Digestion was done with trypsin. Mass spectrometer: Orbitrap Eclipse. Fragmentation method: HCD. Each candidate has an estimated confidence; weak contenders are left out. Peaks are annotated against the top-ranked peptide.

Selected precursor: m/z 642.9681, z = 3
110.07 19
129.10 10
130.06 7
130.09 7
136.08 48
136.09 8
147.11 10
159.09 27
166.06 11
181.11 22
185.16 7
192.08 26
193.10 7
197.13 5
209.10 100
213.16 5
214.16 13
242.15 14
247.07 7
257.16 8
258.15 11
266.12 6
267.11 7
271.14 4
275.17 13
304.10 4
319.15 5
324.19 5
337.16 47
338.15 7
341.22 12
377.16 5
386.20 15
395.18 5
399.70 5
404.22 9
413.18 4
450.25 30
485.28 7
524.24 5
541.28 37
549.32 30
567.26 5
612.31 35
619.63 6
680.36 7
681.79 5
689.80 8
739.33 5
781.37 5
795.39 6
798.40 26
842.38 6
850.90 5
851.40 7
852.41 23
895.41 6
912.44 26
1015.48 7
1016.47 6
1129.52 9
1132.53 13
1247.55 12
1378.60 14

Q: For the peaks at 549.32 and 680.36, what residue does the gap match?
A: The residue mass of methionine (M) is 131.04, which matches the gap of 131.04.

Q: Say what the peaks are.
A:
110.07: Imm-H
129.10: y1-H2O+
130.09: y1-NH3+
136.08: Imm-Y
147.11: y1+
159.09: Imm-W
181.11: a2+
185.16: int. LV-CO
209.10: b2+
213.16: int. LV
214.16: int. QL-CO
242.15: int. QL
247.07: int. MD
257.16: y2-H2O+
258.15: y2-NH3+
266.12: int. HQ
267.11: int. HE
271.14: y4++
275.17: y2+
304.10: int. MDG
319.15: b3-H2O+
337.16: b3+
341.22: int. QLV
386.20: y3-H2O+
399.70: y6++
404.22: y3+
450.25: b4+
541.28: y4+
549.32: b5+
612.31: y5+
680.36: b6+
689.80: y11++
781.37: y6-NH3+
795.39: b7+
798.40: y6+
850.90: y14-H2O++
851.40: y14-NH3++
852.41: b8+
895.41: y7-NH3+
912.44: y7+
1015.48: b9+
1129.52: b10+
1132.53: y9+
1247.55: y10+
1378.60: y11+

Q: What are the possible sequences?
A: AHQLVMDGYNWAHEQK (99%)

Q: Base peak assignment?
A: m/z 209.10 is assigned as b2+, that is, the first 2 residues (AH), charge 1+.

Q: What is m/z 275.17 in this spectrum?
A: m/z 275.17 is y2+: the last 2 residues (QK), charge 1+.